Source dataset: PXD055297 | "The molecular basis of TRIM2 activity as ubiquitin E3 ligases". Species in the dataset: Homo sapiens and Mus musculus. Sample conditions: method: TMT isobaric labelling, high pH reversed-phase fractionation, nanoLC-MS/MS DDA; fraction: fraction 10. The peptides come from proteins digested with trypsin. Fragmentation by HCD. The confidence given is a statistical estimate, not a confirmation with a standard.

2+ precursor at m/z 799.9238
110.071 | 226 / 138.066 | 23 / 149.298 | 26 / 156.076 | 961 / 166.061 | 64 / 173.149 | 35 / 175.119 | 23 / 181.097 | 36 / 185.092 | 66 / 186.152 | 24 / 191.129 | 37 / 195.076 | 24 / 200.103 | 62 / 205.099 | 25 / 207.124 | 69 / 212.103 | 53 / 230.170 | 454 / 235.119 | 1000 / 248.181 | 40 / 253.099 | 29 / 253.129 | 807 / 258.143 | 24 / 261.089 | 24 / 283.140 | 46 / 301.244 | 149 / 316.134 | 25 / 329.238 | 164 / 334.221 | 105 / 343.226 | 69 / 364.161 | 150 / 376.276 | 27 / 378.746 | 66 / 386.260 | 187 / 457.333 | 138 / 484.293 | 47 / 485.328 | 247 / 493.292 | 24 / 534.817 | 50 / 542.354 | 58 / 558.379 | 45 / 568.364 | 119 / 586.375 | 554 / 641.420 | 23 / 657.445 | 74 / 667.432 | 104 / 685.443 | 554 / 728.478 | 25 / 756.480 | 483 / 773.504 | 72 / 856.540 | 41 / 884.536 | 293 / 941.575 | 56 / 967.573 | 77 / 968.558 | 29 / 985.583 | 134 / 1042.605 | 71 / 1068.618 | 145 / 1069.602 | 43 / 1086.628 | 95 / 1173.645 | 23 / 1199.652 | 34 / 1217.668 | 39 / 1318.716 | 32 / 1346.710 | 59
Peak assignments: 110.071 = imm H; 138.066 = y(1)-H2O; 156.076 = y(1); 200.103 = int(AQ); 230.170 = intact tag; 235.119 = y(2)-H2O; 253.129 = y(2); 258.143 = int(GVT); 261.089 = int(ME); 301.244 = a(1); 329.238 = b(1); 364.161 = y(3)-H2O; 386.260 = b(2); 457.333 = a(3); 485.328 = b(3); 558.379 = a(4); 568.364 = b(4)-H2O; 586.375 = b(4); 657.445 = a(5); 667.432 = b(5)-H2O; 685.443 = b(5); 756.480 = b(6); 856.540 = a(7); 884.536 = b(7); 967.573 = b(8)-H2O; 968.558 = b(8)-NH3; 985.583 = b(8); 1068.618 = b(9)-H2O; 1069.602 = b(9)-NH3; 1086.628 = b(9); 1199.652 = b(10)-H2O; 1217.668 = b(10); 1318.716 = a(11); 1346.710 = b(11)
Interpretation: [TMT6plex]-VGVTVAQTTMEPH, 99%
Modifications: a TMT 6/10/11-plex tag on the N-terminus
Molecular formula: C66[13C]4H116N17[15N]O22S
Precursor mass error: -0.4 ppm
Bonds covered: 12 of 12
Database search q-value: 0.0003
Observed mass: 1597.833 Da